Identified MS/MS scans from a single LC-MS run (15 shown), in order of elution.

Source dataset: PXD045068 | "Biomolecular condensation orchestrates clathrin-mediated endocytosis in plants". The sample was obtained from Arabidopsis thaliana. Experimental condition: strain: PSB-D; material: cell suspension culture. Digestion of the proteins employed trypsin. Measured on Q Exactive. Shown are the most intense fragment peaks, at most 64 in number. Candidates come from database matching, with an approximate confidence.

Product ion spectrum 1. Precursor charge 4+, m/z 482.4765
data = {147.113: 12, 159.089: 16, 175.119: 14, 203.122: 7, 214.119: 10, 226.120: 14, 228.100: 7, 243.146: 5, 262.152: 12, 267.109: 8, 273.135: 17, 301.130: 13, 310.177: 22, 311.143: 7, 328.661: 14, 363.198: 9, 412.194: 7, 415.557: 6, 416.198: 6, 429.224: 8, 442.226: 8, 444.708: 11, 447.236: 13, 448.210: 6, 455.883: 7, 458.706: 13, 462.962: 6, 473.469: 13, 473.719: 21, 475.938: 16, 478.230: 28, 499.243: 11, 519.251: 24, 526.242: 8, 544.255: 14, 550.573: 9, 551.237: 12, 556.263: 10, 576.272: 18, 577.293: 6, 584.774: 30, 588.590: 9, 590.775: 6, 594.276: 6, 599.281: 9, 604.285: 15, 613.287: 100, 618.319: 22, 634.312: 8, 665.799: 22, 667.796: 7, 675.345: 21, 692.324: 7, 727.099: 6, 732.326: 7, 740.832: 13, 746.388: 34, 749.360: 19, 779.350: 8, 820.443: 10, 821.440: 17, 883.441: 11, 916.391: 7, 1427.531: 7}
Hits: {"KNWDGTGGNNHAVEHYK": 0.99}
Mods: none; Order not shown by the fragments: K1-N2, G5-T6
Ions assigned:
147.113: y1
159.089: immonium W
226.120: b2-17
243.146: b2
267.109: EH internal
273.135: NW-28 internal
301.130: NW internal
310.177: y2
412.194: b3-17
429.224: b3
442.226: y7^2
447.236: y3
499.243: y8^2
526.242: b4-18
544.255: b4
556.263: y9^2
576.272: y4
584.774: y10^2
594.276: b16^3
604.285: y11-18^2
613.287: y11^2
667.796: b13-17^2
675.345: y5
692.324: y13^2
732.326: b14-17^2
740.832: b14^2
746.388: y6
883.441: y7

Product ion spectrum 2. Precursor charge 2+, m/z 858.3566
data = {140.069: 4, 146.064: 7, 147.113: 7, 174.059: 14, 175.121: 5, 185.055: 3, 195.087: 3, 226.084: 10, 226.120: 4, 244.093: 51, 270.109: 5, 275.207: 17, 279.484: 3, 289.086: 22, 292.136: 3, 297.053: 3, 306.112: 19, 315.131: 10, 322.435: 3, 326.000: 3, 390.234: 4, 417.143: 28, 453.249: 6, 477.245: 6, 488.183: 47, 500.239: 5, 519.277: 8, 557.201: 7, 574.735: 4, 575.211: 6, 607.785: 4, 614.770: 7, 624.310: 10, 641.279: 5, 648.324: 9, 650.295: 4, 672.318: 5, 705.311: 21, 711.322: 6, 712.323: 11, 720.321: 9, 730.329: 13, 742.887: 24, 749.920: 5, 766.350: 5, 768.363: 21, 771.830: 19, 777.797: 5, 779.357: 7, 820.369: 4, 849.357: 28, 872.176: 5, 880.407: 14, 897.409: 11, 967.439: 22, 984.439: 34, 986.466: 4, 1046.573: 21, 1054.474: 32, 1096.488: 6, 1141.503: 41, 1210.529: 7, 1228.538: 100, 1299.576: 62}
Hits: {"[Acetyl]-MDQASSSSTMEEDKK": 0.99}
Mods: acetylation on the N-terminus; Order not shown by the fragments: none
Ions assigned:
146.064: a1
147.113: y1
174.059: b1
244.093: DQ internal
275.207: y2
289.086: b2
315.131: DQA internal
390.234: y3
417.143: b3
488.183: b4
519.277: y4
557.201: b5-18
575.211: b5
614.770: y11^2
641.279: y12-18^2
648.324: y5
650.295: y12^2
705.311: y13-18^2
771.830: y14^2
779.357: y6
849.357: p-18^2
880.407: y7
967.439: y8
1054.474: y9
1141.503: y10
1210.529: y11-18
1228.538: y11
1299.576: y12
Probably co-isolated: ETPGHHAPVSNTDNQSEGSFTSNR [z=3] - y1 175.121, y4 477.245, y5 624.310, b7 730.329, y7 768.363, y8 897.409, y9 984.439

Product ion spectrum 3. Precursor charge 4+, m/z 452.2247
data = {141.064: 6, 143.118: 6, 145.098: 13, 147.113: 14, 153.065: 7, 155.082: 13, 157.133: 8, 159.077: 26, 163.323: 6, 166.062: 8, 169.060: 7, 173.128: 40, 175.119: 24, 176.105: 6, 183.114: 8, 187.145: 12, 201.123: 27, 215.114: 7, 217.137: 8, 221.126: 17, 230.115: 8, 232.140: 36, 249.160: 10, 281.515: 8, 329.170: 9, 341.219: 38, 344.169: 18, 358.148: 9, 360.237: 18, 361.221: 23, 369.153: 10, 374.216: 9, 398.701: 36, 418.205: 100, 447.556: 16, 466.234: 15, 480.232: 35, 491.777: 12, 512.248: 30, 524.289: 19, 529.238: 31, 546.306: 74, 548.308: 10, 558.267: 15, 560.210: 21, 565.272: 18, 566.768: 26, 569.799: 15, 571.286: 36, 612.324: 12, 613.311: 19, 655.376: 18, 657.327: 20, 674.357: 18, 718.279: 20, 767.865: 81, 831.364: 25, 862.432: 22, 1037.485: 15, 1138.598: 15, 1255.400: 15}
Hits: {"LSASDGHYISTQGEGRK": 0.99}
Mods: none; Order not shown by the fragments: L1-S2, S4-H7, S10-T11, G13-E14, G15-R16
Ions assigned:
147.113: y1
173.128: a2
183.114: b2-18
201.123: b2
329.170: y6-17^2
360.237: y3
512.248: y14^3
546.306: y5
566.768: b11^2
569.799: y10^2
657.327: y6-17
674.357: y6
767.865: y14^2
831.364: b8
862.432: y8
1138.598: y10

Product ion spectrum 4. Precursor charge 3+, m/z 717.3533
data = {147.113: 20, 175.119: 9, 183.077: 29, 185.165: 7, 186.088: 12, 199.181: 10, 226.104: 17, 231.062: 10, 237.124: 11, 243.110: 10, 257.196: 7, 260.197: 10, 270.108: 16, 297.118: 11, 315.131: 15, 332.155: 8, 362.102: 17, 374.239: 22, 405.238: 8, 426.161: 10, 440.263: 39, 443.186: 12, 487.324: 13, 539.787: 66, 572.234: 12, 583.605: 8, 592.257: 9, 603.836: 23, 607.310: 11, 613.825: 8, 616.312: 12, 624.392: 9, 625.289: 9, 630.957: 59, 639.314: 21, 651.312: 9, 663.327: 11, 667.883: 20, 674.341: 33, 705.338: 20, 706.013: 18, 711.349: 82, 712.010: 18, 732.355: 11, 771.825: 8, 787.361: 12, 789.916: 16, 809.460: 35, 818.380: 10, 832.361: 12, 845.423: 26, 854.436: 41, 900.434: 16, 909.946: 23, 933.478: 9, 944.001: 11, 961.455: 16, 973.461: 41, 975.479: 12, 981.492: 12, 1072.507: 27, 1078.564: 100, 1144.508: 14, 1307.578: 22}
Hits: {"[Acetyl]-SANQEEDKKPGDGGAHINLK": 0.99}
Mods: acetylation on the N-terminus; Order not shown by the fragments: E6-D7, G11-D12, G13-A15
Ions assigned:
147.113: y1
183.077: b2-18
186.088: AN internal
243.110: NQ internal
257.196: KK internal
260.197: y2
270.108: PGD internal
297.118: b3-18
315.131: b3
374.239: y3
405.238: y8^2
426.161: b4-17
443.186: b4
487.324: y4
539.787: y11^2
572.234: b5
603.836: y12^2
624.392: y5
667.883: y13^2
674.341: y19^3
711.349: p-18^3
789.916: y15^2
809.460: y8
832.361: b16^2
845.423: y16-18^2
854.436: y16^2
909.946: y17-17^2
975.479: y18^2
981.492: y10
1072.507: b9
1078.564: y11

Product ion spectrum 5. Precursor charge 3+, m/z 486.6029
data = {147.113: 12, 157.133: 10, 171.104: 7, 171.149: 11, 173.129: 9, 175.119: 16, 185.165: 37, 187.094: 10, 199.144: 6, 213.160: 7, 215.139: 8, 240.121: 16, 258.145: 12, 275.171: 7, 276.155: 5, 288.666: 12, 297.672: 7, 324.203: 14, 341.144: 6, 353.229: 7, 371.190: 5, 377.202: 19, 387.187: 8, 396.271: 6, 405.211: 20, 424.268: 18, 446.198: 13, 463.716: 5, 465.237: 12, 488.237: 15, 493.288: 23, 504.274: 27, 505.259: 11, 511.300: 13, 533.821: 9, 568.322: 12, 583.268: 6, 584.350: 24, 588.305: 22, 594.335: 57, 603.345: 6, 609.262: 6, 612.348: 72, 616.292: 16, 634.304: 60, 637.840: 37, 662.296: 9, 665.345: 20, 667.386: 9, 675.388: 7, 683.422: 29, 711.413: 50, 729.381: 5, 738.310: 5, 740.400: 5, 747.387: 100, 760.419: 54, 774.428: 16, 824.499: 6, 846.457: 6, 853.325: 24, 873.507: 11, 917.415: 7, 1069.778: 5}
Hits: {"RPVASTVLEQTEK": 0.99}
Mods: none; Order not shown by the fragments: R1-V3
Ions assigned:
147.113: y1
185.165: VL-28 internal
213.160: VL internal
258.145: y2-18
276.155: y2
297.672: b6-18^2
353.229: b3
371.190: LEQ internal
377.202: y3
396.271: a4
424.268: b4
488.237: y4-17
493.288: b5-18
505.259: y4
511.300: b5
584.350: a6
594.335: b6-18
612.348: b6
616.292: y5-18
634.304: y5
683.422: a7
711.413: b7
729.381: y6-18
747.387: y6
824.499: b8
846.457: y7

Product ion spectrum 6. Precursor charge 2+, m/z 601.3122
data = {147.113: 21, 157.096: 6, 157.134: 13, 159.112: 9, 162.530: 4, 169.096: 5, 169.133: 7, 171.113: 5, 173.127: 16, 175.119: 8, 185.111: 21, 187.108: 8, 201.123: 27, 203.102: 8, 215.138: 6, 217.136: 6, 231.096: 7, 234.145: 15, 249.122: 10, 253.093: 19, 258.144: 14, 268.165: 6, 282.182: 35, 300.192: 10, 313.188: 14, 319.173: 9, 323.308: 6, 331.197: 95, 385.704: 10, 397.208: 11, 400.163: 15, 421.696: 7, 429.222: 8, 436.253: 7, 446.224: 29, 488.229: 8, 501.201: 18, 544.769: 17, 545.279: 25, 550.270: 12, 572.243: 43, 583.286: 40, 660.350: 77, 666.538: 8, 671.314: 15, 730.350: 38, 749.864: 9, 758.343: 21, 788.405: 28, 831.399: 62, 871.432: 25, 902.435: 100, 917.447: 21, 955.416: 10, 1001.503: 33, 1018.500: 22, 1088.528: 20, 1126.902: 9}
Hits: {"LSVATFHDPSK": 0.99}
Mods: none; Order not shown by the fragments: none
Ions assigned:
147.113: y1
159.112: SV-28 internal
169.096: SV-18 internal
171.113: VA internal
173.127: a2
187.108: SV internal
201.123: b2
234.145: y2
249.122: TF internal
253.093: HD internal
258.144: SVA internal
282.182: b3-18
300.192: b3
313.188: y3-18
331.197: y3
400.163: FHD internal
446.224: y4
544.769: y10^2
583.286: y5
730.350: y6
831.399: y7
871.432: b8
902.435: y8
1001.503: y9
1088.528: y10
Probably co-isolated: ALTEQPMLSGR [z=2] - y1 175.119, y3 319.173, y6 660.350, y7 788.405, y8 917.447, y9 1018.500

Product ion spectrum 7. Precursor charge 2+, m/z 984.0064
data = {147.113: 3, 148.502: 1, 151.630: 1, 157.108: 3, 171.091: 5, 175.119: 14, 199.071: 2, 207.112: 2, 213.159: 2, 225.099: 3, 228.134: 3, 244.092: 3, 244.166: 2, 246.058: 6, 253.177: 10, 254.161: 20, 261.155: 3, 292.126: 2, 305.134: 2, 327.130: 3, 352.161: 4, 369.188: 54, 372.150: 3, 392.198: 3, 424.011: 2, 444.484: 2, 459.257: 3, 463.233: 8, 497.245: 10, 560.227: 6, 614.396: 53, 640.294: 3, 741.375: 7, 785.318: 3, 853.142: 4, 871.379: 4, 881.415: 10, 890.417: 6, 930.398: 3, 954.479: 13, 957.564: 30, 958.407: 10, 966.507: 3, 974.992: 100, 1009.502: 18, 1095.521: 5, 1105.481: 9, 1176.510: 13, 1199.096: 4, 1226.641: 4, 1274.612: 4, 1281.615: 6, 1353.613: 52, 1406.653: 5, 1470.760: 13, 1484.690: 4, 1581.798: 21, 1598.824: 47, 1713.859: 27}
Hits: {"RPDQPFPTGQGGDGVGLLR": 0.90}
Mods: none; Order not shown by the fragments: R1-P2, P5-F6, P7-D13, G14-L18
Ions assigned:
157.108: y1-18
175.119: y1
244.092: DQ internal
254.161: b2
352.161: b3-17
369.188: b3
497.245: b4
614.396: y6
741.375: b6
974.992: p-18^2
1226.641: y13
1353.613: b13
1470.760: y15
1581.798: y16-17
1598.824: y16
1713.859: y17
Probably co-isolated: STQNETQAFSNMYAMNK [z=2] - y1 147.113, y2 261.155, y3 392.198, y4 463.233, b5 560.227, y7 871.379, y8 958.407, y9 1105.481, y10 1176.510

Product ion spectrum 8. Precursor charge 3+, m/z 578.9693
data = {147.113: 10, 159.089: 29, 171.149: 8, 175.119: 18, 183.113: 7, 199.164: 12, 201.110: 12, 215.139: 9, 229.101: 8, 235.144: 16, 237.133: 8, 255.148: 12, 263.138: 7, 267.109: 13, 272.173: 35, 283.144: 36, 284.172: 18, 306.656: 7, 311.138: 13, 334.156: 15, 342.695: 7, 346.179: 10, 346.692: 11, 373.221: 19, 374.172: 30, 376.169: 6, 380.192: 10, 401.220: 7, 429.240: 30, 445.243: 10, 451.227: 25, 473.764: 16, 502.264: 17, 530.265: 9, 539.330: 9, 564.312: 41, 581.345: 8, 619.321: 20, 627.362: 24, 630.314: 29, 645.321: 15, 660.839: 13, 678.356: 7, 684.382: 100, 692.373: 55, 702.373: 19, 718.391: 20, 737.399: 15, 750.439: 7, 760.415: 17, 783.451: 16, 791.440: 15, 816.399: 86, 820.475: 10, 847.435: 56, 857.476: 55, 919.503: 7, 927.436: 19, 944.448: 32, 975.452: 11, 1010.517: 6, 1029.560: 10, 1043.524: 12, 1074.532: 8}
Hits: {"HEIALQVQWQETPR": 0.99}
Mods: none; Order not shown by the fragments: H1-E2
Ions assigned:
175.119: y1
255.148: y2-17
267.109: b2
272.173: y2
306.656: y5-18^2
346.692: b6^2
373.221: y3
380.192: b3
451.227: b4
502.264: y4
564.312: b5
630.314: y5
678.356: y11^2
692.373: b6
791.440: b7
816.399: y6
919.503: b8
927.436: y7-17
944.448: y7
1043.524: y8

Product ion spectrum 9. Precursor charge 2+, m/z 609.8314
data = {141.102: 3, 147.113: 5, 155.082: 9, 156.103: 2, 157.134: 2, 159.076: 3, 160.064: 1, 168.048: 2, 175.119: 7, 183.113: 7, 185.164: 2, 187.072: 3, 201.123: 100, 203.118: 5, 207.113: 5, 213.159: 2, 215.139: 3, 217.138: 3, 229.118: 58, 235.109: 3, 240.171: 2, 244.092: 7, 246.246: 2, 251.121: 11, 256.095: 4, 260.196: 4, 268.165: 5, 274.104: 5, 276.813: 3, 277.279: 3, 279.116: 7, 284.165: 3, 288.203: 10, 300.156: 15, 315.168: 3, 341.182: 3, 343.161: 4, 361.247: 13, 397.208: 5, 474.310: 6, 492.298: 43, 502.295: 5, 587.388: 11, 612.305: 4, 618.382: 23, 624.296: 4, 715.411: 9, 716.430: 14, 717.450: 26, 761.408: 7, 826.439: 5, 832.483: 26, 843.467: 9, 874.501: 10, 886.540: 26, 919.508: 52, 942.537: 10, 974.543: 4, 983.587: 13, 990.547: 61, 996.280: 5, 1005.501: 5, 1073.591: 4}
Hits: {"DLASDVGSITLK": 0.99}
Mods: none; Order not shown by the fragments: D1-L2, G7-I9
Ions assigned:
147.113: y1
159.076: AS internal
201.123: a2
215.139: IT internal
229.118: b2
256.095: ASD-18 internal
260.196: y2
274.104: ASD internal
300.156: b3
361.247: y3
618.382: y6
717.450: y7
832.483: y8
919.508: y9
990.547: y10
Probably co-isolated: FMVQNVVDLR [z=2] - y1 175.119, b2 279.116, y2 288.203, y4 502.295, y6 715.411, y7 843.467, y8 942.537

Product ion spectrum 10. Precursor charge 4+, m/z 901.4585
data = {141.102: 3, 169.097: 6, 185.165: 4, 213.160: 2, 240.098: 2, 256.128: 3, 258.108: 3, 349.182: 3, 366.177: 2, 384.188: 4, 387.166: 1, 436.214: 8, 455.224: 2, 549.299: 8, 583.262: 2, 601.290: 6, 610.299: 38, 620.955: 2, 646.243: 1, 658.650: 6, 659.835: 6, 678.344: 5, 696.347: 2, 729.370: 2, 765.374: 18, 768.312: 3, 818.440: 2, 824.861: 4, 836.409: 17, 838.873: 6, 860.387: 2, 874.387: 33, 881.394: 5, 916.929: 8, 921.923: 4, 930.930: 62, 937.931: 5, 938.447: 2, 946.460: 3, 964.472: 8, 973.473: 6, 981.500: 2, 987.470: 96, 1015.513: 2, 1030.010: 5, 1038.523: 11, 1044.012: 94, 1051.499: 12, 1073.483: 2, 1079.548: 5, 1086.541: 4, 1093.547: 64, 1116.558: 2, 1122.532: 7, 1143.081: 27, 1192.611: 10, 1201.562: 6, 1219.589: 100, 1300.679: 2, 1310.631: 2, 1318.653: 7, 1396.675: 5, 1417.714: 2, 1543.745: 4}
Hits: {"IVDESMIGEHAQHNDAILLVVVPASQASEISSSR": 0.99}
Mods: none; Protein: dynamin GTPase (AXX17_At1g52690, A0A178WA01); Order not shown by the fragments: I1-V2, D3-D15, S32-R34
Ions assigned:
141.102: PA-28 internal
169.097: PA internal
185.165: a2
213.160: b2
256.128: PAS internal
349.182: y3
384.188: PASQ internal
436.214: y4
455.224: PASQA internal
549.299: y5
583.262: b16^3
601.290: y12-18^2
610.299: y12^2
620.955: b17^3
658.650: b18^3
659.835: y13^2
678.344: y6
696.347: b19^3
729.370: b20^3
765.374: y7
836.409: y8
838.873: b15^2
874.387: b16^2
921.923: b17-18^2
930.930: b17^2
946.460: y9-18
964.472: y9
987.470: b18^2
1044.012: b19^2
1051.499: y10
1093.547: b20^2
1122.532: y11
1143.081: b21^2
1192.611: b22^2
1219.589: y12
1318.653: y13
1417.714: y14
Probably co-isolated: EQFSDGVGYSWIDGLK [z=2] - b2 258.108, y7 818.440, y8 981.500, y9 1038.523, y13 1396.675, y14 1543.745

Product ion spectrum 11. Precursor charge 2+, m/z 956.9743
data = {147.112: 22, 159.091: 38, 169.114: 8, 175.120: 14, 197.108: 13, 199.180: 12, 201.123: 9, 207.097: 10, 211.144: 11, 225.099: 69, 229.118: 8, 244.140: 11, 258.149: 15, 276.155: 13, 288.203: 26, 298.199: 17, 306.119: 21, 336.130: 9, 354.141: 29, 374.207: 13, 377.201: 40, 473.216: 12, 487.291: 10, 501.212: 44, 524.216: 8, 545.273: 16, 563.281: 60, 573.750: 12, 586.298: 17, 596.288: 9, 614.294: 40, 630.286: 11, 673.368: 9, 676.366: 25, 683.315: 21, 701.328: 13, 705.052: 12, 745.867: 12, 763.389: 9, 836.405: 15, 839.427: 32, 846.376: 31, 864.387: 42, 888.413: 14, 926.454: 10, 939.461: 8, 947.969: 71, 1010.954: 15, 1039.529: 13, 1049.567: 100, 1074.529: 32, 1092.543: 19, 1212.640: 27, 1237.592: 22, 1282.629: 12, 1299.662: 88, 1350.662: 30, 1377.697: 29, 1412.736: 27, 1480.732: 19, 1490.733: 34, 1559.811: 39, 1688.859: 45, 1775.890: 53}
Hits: {"HSEFISYPIYLWTEK": 0.99}
Mods: none; Order not shown by the fragments: P8-I9
Ions assigned:
147.112: y1
159.091: immonium W
201.123: IS internal
211.144: PI internal
225.099: b2
258.149: y2-18
276.155: y2
336.130: b3-18
354.141: b3
374.207: YPI internal
377.201: y3
473.216: a4
487.291: PIYL internal
501.212: b4
545.273: y4-18
563.281: y4
586.298: a5
596.288: b5-18
614.294: b5
673.368: PIYLW internal
676.366: y5
683.315: b6-18
701.328: b6
839.427: y6
846.376: b7-18
864.387: b7
947.969: p-18^2
1049.567: y8
1074.529: b9
1212.640: y9
1237.592: b10
1282.629: y10-17
1299.662: y10
1350.662: b11
1412.736: y11
1559.811: y12
1688.859: y13
1775.890: y14

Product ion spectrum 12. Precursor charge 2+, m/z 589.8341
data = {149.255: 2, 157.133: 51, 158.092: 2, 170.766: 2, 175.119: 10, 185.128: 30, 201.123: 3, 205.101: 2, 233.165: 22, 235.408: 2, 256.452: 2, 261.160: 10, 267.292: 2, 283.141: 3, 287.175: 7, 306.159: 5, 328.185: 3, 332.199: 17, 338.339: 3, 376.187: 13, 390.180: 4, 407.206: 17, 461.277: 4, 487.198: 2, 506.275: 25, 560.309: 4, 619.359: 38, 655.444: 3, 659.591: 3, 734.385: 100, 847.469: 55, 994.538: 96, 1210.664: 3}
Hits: {"AIFLDLVTMR": 0.99}
Mods: none; Order not shown by the fragments: A1-I2
Ions assigned:
157.133: a2
158.092: y1-17
175.119: y1
185.128: b2
201.123: VT internal
233.165: IF-28 internal
261.160: IF internal
306.159: y2
328.185: DLV internal
332.199: b3
376.187: FLD internal
390.180: y3-17
407.206: y3
506.275: y4
560.309: b5
619.359: y5
734.385: y6
847.469: y7
994.538: y8

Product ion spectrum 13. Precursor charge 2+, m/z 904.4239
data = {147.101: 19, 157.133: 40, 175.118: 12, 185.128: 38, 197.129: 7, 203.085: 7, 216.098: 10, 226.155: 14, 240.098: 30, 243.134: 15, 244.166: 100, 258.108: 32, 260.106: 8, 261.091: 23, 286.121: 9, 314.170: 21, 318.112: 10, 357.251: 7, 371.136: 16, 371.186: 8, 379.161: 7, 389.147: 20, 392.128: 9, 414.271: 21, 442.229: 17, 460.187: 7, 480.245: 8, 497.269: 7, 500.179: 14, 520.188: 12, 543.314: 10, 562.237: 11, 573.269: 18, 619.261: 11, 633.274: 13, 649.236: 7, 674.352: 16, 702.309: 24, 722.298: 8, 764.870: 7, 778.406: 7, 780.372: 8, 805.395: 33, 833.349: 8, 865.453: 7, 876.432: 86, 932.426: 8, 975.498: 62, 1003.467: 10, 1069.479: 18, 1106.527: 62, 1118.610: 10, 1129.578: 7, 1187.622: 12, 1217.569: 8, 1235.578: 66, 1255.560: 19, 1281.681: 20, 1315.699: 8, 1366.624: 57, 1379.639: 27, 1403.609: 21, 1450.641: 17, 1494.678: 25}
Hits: {"AIEQMEMVAMMEGIPK": 0.99}
Mods: none; Order not shown by the fragments: A1-I2, P15-K16
Ions assigned:
157.133: a2
185.128: b2
203.085: AM internal
226.155: y2-18
240.098: EQ-18 internal
243.134: IE internal
244.166: y2
258.108: EQ internal
260.106: QM internal
261.091: ME internal
314.170: b3
318.112: MEG internal
357.251: y3
371.136: EQM-18 internal
389.147: EQM internal
392.128: MEM internal
414.271: y4
442.229: b4
520.188: QMEM internal
543.314: y5
573.269: b5
674.352: y6
702.309: b6
805.395: y7
833.349: b7
876.432: y8
932.426: b8
975.498: y9
1003.467: b9
1106.527: y10
1217.569: y11-18
1235.578: y11
1366.624: y12
1494.678: y13

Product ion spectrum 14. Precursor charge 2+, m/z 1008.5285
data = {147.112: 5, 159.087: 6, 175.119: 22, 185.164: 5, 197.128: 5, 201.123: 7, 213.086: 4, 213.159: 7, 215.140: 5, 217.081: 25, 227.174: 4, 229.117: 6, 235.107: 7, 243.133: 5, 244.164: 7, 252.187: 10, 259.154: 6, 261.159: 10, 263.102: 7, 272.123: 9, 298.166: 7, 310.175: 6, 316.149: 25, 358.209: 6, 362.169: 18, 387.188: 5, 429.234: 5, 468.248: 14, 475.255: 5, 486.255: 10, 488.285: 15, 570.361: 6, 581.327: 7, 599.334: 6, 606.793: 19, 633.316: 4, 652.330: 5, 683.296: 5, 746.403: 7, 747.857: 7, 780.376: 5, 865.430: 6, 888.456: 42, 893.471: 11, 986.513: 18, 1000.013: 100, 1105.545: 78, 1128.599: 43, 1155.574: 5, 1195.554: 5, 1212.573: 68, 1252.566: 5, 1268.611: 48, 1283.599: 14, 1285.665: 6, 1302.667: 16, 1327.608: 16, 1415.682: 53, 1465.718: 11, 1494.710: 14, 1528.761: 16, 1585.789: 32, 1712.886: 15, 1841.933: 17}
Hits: {"RFPTLASDIAAAANEALER": 0.90}
Mods: none; Protein: Phragmoplastin DRP1C (DRP1C, Q8LF21); Order not shown by the fragments: R1-D8, I9-E15, A16-L17
Ions assigned:
175.119: y1
316.149: SDI internal
387.188: LASD internal
488.285: y4
888.456: b8
1000.013: p-17^2
1128.599: y11
1528.761: b15
1712.886: b17
1841.933: b18

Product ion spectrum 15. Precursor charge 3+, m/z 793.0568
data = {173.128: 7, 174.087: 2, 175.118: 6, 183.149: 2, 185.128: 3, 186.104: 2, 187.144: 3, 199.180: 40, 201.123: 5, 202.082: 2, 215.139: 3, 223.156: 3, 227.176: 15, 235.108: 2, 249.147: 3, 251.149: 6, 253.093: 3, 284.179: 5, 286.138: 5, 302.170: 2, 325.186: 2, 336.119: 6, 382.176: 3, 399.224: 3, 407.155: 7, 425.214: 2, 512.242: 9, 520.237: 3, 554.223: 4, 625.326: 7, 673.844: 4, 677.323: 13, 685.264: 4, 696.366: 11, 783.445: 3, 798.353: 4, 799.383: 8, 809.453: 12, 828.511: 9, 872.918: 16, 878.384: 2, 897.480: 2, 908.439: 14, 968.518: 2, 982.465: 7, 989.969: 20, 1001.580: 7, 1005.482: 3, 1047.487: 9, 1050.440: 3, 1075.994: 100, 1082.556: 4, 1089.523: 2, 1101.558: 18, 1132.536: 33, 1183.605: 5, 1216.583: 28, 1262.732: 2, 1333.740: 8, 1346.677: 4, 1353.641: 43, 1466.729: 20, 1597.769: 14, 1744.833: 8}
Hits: {"ILGDYAFMLHDYELALSSYR": 0.99}
Mods: none; Order not shown by the fragments: Y12-E13, S18-Y19
Ions assigned:
173.128: LS-28 internal
175.118: y1
185.128: LA internal
199.180: a2
201.123: LS internal
223.156: LH-28 internal
227.176: b2
235.108: YA internal
251.149: LH internal
253.093: HD internal
286.138: LGD internal
336.119: GDY internal
382.176: YAF internal
399.224: b4
407.155: GDYA internal
425.214: y3
512.242: y4
625.326: y5
677.323: y11^2
696.366: y6
799.383: y13^2
809.453: y7
872.918: y14^2
908.439: y15^2
989.969: y16^2
1047.487: y17^2
1075.994: y18^2
1101.558: y9
1132.536: y19^2
1216.583: y10
1353.641: y11
1466.729: y12
1597.769: y13
1744.833: y14